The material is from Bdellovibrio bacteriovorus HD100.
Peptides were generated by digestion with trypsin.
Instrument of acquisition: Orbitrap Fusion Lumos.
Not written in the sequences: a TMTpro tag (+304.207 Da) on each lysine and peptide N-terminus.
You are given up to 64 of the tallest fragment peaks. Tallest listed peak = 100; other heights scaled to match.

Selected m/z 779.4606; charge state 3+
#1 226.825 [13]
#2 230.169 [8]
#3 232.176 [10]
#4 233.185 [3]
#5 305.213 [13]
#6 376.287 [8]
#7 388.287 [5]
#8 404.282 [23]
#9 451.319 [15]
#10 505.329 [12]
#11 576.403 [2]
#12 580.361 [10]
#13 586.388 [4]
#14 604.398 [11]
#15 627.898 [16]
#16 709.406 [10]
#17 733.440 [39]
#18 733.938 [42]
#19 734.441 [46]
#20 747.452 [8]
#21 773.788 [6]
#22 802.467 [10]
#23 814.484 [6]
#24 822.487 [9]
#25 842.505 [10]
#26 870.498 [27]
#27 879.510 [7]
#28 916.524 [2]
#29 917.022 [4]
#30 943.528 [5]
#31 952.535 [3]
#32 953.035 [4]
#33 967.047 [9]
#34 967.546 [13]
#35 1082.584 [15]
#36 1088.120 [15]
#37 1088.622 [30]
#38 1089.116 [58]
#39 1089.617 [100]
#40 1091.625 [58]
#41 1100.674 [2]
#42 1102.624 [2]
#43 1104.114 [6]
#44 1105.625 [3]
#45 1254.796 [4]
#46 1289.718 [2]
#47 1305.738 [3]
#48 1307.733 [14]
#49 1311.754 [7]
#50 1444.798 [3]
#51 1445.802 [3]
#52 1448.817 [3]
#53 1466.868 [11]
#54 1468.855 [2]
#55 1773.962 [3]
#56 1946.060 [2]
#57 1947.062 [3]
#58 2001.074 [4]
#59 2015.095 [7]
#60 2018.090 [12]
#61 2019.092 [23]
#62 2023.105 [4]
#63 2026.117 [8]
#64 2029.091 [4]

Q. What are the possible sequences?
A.
1. VTVEHPDKLEEK (confidence 0.99)

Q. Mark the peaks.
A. 305.21 cleaved tag, 376.29 a1, 404.28 b1, 451.32 y1, 505.33 b2, 576.40 a3, 580.36 y2, 586.39 b3-H2O, 604.40 b3, 627.90 y5 2+, 709.41 y3, 733.44 b4, 733.94 y7 2+, 734.44 y7 2+ iso1, 773.79 p-NH3 3+, 802.47 y8 2+, 814.48 b9 2+, 822.49 y4, 842.51 a5, 870.50 b5, 916.52 y10 2+, 917.02 y10 2+ iso1, 943.53 b11 2+, 967.05 y11 2+, 967.55 b6, 1082.58 b7, 1254.80 y5, 1466.87 y7

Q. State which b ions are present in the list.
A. b1, b2, b3, b4, b5, b6, b7, b9 and b11.

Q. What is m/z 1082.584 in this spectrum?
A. The ion observed at m/z 1082.584 is b7. It represents the first 7 residues (VTVEHPD), charge 1+.